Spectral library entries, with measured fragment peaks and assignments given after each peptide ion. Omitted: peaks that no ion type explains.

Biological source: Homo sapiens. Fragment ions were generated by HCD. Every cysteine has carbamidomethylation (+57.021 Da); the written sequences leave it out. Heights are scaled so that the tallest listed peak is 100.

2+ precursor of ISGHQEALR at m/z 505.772
pk 110.072 13 = immonium H
pk 158.092 2 = y1-NH3
pk 167.093 6 = int. GH-CO
pk 173.129 8 = a2
pk 175.119 14 = y1
pk 195.088 12 = int. GH
pk 201.123 6 = b2
pk 240.135 2 = b3-H2O
pk 264.109 4 = int. SGH-H2O
pk 266.124 2 = int. HQ
pk 271.175 2 = y2-NH3
pk 282.120 8 = int. SGH
pk 288.202 3 = y2
pk 323.146 2 = int. GHQ
pk 329.146 1 = int. QEA
pk 359.240 12 = y3
pk 367.208 12 = a4
pk 377.203 50 = y6 2+
pk 395.205 8 = b4
pk 397.203 5 = y7-NH3 2+
pk 405.714 42 = y7 2+
pk 410.177 4 = int. SGHQ
pk 440.225 9 = y8-H2O 2+
pk 440.718 7 = y8-NH3 2+
pk 449.230 100 = y8 2+
pk 470.272 1 = y4-H2O
pk 488.284 25 = y4
pk 496.767 13 = prec-H2O 2+
pk 497.262 9 = prec-NH3 2+
pk 523.265 3 = b5
pk 598.330 6 = y5-H2O
pk 599.315 8 = y5-NH3
pk 616.341 66 = y5
pk 652.304 3 = b6
pk 723.341 6 = b7
pk 753.399 9 = y6
pk 793.395 1 = y7-NH3
pk 810.420 29 = y7
pk 836.421 3 = b8
pk 879.447 2 = y8-H2O
pk 880.433 2 = y8-NH3
pk 897.452 33 = y8
P(correct): 0.99

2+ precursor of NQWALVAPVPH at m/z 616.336
pk 110.072 12 = immonium H
pk 141.103 6 = int. AP-CO
pk 156.078 21 = y1
pk 159.093 15 = immonium W
pk 169.098 5 = int. AP
pk 169.135 6 = int. PV-CO
pk 185.129 3 = int. AL
pk 197.129 6 = int. PV
pk 225.099 4 = b2-H2O
pk 226.083 26 = b2-NH3
pk 235.120 68 = y2-H2O
pk 243.110 28 = b2
pk 253.131 100 = y2
pk 258.125 5 = int. WA
pk 268.167 7 = int. VAP
pk 284.198 4 = int. ALV
pk 294.183 9 = int. PVP
pk 371.211 3 = int. WAL
pk 412.163 8 = b3-NH3
pk 429.191 17 = b3
pk 449.254 19 = y4
pk 483.197 7 = b4-NH3
pk 500.228 11 = b4
pk 520.290 17 = y5
pk 732.445 9 = y7
pk 803.485 7 = y8
pk 989.569 8 = y9
P(correct): 0.99

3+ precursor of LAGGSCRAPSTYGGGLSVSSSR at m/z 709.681
pk 136.076 26 = immonium Y
pk 157.134 38 = a2
pk 175.119 6 = y1
pk 185.129 28 = b2
pk 242.151 4 = b3
pk 349.184 4 = y3
pk 436.216 17 = y4
pk 520.751 5 = b11-H2O 2+
pk 535.285 13 = y5
pk 622.318 55 = y6
pk 696.821 6 = b15 2+
pk 735.398 9 = y7
pk 773.378 7 = b8
pk 792.421 16 = y8
pk 849.444 24 = y9
pk 871.417 5 = y17 2+
pk 906.466 63 = y10
pk 914.939 9 = y18 2+
pk 943.448 8 = y19 2+
pk 957.457 7 = b10
pk 962.948 8 = y20-H2O 2+
pk 971.956 100 = y20 2+
pk 1007.475 41 = y21 2+
pk 1030.512 4 = a11
pk 1040.498 4 = b11-H2O
pk 1058.511 11 = b11
pk 1069.531 17 = y11
pk 1193.584 3 = a12
pk 1221.570 6 = b12
pk 1257.598 2 = y13
pk 1354.661 5 = y14
pk 1392.630 5 = b15
pk 1407.681 5 = y15-H2O
P(correct): 0.99

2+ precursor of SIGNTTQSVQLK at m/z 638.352
pk 129.103 7 = y1-H2O
pk 130.087 3 = y1-NH3
pk 147.113 7 = y1
pk 172.072 4 = int. GN
pk 173.129 100 = a2
pk 201.124 27 = b2
pk 216.098 3 = int. NT
pk 255.110 1 = int. GNT-H2O
pk 258.146 6 = b3
pk 260.197 7 = y2
pk 273.121 4 = int. GNT
pk 315.168 3 = int. QSV
pk 370.247 4 = y3-H2O
pk 371.231 6 = y3-NH3
pk 372.189 4 = b4
pk 388.256 9 = y3
pk 443.754 5 = y8-H2O 2+
pk 473.235 3 = b5
pk 487.329 6 = y4
pk 500.776 1 = y9-H2O 2+
pk 529.292 5 = y10-H2O 2+
pk 529.784 6 = y10-NH3 2+
pk 574.359 18 = y5
pk 629.841 3 = prec-NH3 2+
pk 684.412 2 = y6-H2O
pk 702.417 13 = y6
pk 803.464 28 = y7
pk 904.512 17 = y8
pk 1001.535 1 = y9-NH3
pk 1018.562 10 = y9
pk 1057.563 5 = y10-H2O
pk 1058.554 15 = y10-NH3
pk 1075.578 62 = y10
P(correct): 0.99